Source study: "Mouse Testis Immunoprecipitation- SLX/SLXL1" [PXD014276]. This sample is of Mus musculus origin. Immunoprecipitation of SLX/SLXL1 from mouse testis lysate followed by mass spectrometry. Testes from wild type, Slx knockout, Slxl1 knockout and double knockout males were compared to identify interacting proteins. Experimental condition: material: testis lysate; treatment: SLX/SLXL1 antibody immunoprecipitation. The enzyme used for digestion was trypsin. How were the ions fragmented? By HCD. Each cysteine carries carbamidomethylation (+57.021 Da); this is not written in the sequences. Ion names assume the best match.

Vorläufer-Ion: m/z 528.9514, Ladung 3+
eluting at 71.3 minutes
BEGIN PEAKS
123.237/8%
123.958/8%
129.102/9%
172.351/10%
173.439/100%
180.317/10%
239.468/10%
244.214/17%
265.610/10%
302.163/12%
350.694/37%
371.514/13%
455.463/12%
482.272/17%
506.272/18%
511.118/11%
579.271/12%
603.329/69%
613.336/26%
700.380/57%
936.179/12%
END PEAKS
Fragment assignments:
  603.33 y(5)
  700.38 y(6)
  350.69 y(6)(2+)
  506.27 y(4)
  302.16 y(5)(2+)
Ranking:
- LKNEEGTLPPFSPR (low)